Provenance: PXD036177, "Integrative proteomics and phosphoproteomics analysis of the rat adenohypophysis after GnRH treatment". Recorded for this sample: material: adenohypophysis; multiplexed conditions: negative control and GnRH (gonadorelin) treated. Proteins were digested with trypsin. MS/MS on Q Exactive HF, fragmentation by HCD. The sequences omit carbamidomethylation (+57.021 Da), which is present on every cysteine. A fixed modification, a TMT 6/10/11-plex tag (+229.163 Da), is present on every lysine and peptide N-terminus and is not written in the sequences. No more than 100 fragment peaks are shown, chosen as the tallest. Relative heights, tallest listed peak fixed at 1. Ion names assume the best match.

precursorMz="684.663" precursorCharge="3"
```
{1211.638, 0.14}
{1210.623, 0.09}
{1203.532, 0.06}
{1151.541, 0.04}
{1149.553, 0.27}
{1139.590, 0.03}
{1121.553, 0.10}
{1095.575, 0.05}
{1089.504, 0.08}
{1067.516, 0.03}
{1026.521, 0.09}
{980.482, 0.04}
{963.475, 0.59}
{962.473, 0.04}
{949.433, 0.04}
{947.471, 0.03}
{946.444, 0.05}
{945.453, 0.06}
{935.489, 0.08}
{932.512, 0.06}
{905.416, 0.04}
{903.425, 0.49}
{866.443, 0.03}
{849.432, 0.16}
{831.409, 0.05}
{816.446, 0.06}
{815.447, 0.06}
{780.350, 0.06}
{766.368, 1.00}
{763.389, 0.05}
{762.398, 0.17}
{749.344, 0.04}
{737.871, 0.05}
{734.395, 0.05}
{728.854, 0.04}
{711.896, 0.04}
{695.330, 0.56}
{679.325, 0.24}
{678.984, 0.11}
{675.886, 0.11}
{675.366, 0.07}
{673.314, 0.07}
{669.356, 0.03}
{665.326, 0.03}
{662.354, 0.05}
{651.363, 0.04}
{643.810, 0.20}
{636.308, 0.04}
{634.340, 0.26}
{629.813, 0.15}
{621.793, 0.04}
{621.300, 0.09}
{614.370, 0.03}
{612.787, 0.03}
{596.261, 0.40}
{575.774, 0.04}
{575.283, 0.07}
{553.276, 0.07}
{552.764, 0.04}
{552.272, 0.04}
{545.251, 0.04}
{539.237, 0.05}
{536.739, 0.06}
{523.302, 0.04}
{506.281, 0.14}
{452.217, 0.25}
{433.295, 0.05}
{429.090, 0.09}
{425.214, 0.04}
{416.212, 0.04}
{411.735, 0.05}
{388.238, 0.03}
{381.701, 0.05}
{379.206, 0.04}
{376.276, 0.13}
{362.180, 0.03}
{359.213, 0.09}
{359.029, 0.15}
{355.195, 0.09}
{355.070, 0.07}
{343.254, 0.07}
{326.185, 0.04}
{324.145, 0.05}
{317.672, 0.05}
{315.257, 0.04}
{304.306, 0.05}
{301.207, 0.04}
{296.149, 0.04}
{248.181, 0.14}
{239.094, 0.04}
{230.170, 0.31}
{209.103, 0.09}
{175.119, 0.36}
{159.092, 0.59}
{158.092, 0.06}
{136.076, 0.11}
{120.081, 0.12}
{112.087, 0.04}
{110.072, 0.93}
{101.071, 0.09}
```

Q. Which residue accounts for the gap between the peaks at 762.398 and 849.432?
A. It works out to 87.034, which fits serine (S) (residue mass 87.032).

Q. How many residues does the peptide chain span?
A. It has 15 residues.

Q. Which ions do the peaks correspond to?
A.
766.368: y7
110.072: immonium H
963.475: b6
159.092: immonium W
695.330: y6
903.425: y8
596.261: y5
175.119: y1
230.170: tag ion
1149.553: b7
634.340: b3
452.217: y8++
679.325: b9++
643.810: b8++
762.398: b4
849.432: b5
506.281: b2
120.081: immonium F
678.984: precursor-NH3+++
1121.553: a7
101.071: immonium Q
209.103: internal-HA
359.213: b1
1089.504: y9
158.092: y1-NH3
536.739: y9-NH3++
946.444: b6-NH3
324.145: internal-WH
539.237: y4
545.251: y9++
749.344: y7-NH3
379.206: y3
112.087: immonium R-NH3
296.149: internal-WH-CO
362.180: y3-NH3

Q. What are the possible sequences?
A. EFQQSNWHAVGCGFR
Certainty: secure
Not ruled out: none close

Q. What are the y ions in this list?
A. y1, y3, y4, y5, y6, y7, y8 and y9.

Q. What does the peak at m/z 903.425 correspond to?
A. m/z 903.425 = y8; the last 8 residues (HAVGCGFR), charge 1+.